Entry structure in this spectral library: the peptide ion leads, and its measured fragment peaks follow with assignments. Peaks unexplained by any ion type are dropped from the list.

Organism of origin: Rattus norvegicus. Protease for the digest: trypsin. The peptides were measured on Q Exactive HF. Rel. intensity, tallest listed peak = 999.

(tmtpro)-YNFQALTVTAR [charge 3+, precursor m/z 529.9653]
(120.081 | 900) <imm(F)>
(136.076 | 47) <imm(Y)>
(145.097 | 16) <int TA-CO>
(157.133 | 30) <int AL-CO>
(158.092 | 33) <y1-NH3+>
(165.102 | 40) <y3-H2O++>
(173.092 | 33) <int TA>
(173.128 | 44) <int TV-CO>
(175.119 | 124) <y1+>
(185.128 | 19) <int AL>
(187.144 | 15) <int LT-CO>
(201.123 | 32) <int TV>
(215.139 | 19) <int LT>
(229.129 | 35) <y2-NH3+>
(246.156 | 30) <y2+>
(268.165 | 22) <int ALT-H2O>
(276.134 | 44) <int FQ>
(286.175 | 28) <int ALT>
(302.172 | 21) <int TVT>
(305.214 | 70) <tag ion>
(330.177 | 71) <y3-NH3+>
(347.204 | 108) <y3+>
(429.247 | 15) <y4-NH3+>
(440.283 | 47) <a1+>
(446.272 | 155) <y4+>
(468.278 | 328) <b1+>
(547.320 | 458) <y5+>
(554.326 | 83) <a2+>
(582.320 | 999) <b2+>
(642.393 | 25) <y6-H2O+>
(660.404 | 353) <y6+>
(701.394 | 117) <a3+>
(713.430 | 51) <y7-H2O+>
(729.388 | 359) <b3+>
(731.441 | 505) <y7+>
(829.452 | 23) <a4+>
(840.421 | 38) <b4-NH3+>
(841.487 | 30) <y8-H2O+>
(842.472 | 88) <y8-NH3+>
(857.447 | 106) <b4+>
(859.499 | 96) <y8+>
(911.458 | 26) <b5-NH3+>
(928.484 | 115) <b5+>
Chance of being right: 0.99